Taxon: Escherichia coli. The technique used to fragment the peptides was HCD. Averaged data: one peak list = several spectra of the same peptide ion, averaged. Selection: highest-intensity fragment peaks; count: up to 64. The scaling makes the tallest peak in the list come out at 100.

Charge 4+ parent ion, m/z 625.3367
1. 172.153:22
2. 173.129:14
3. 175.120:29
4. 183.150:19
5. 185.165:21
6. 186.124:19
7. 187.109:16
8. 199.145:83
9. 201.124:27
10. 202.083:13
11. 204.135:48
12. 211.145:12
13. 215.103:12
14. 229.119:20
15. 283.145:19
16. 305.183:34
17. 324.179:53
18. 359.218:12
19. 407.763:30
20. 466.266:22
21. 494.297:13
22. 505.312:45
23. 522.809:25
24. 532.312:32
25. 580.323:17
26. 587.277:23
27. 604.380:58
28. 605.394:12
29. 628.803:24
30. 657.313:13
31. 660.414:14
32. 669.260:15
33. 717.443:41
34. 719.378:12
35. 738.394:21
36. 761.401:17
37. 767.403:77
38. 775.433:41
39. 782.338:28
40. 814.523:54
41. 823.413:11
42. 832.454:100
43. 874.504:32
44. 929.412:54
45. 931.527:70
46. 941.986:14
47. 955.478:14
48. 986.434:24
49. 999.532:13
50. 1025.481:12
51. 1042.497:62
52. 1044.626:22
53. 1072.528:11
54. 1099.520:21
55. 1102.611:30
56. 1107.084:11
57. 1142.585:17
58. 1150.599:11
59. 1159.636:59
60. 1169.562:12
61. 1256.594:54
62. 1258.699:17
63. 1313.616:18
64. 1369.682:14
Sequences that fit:
1) VVSGGTDNHLFLVDLVDK[Carbamidomethyl]NLTGK | leaning, 80%
2) VVSGGTDNHLFLVDLVD[Carbamidomethyl]KNLTGK | doubtful, 20%
Protein match: Serine hydroxymethyltransferase (glyA, P0A825)
Species: Escherichia coli
Assigned peaks for the first candidate: 832.454 is y7+, 199.145 is b2+, 767.403 is y21+++, 931.527 is y8+, 1159.636 is y10+, 204.135 is y2+, 305.183 is y3+, 532.312 is y5+, 201.124 is y4-NH3++, 522.809 is y9++, 466.266 is y8++, 738.394 is y20+++, 229.119 is internal DL, 186.124 is y2-H2O+, 1258.699 is y11+, 580.323 is y10++, 187.109 is y2-NH3+, 999.532 is y17++, 202.083 is internal SGG, 359.218 is y6++, 215.103 is internal VD, 719.378 is y19+++, 1107.084 is y20++, 1150.599 is y21++